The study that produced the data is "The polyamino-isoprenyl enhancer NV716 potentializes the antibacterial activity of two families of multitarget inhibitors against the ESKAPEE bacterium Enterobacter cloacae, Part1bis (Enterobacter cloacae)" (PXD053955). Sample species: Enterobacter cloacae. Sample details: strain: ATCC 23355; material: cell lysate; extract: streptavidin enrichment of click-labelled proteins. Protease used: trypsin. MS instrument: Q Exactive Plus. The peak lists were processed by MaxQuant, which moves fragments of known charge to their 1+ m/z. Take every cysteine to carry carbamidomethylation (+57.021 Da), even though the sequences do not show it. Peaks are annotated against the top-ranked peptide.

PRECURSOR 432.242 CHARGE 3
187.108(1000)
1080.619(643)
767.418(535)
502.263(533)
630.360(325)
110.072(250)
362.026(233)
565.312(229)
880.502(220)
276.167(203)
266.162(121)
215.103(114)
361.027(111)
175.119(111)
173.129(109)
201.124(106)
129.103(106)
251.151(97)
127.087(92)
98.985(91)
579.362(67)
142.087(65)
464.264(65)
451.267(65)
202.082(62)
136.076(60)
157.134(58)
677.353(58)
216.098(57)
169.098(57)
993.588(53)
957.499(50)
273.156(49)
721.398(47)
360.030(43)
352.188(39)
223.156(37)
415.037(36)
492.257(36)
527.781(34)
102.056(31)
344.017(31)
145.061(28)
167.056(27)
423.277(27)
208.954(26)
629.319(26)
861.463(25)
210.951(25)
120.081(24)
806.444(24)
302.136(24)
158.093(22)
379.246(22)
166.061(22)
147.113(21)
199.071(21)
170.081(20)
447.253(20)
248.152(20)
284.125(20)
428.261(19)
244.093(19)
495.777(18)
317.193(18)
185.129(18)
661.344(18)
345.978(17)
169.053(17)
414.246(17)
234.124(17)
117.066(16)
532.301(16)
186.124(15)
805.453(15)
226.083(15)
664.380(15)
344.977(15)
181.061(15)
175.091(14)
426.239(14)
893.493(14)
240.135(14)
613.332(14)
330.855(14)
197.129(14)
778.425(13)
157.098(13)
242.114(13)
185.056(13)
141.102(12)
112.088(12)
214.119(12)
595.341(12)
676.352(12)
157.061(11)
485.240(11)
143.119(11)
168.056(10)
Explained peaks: imm E = 102.06, imm H = 110.07, imm R-NH3 = 112.09, y1-NH3 = 158.09, int(SL-CO) = 173.13, y1 = 175.12, a2 = 187.11, int(SL) = 201.12, b2 = 215.10, int(LH-CO) = 223.16, int(LH) = 251.15, int(HK) = 266.16, y2 = 276.17, b3-H2O = 284.13, b3 = 302.14, int(LHK) = 379.25, prec-H2O^3 = 426.24, int(SLLH) = 451.27, y4-NH3 = 485.24, int(HKPE) = 492.26, y4 = 502.26, y9-NH3^2 = 532.30, y5-NH3 = 613.33, y5 = 630.36, y6 = 767.42, y7 = 880.50, y8 = 993.59, y9 = 1080.62
Suggested sequence: DVSLLHKPETR
Certainty: confident, 99%
Mods: none
Share of listed intensity explained: 65%
Backbone bonds with an ion: 8 of 10
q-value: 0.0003
Measured neutral mass: 1293.704 Da
Order not shown by the fragments: D1-V2, P8-E9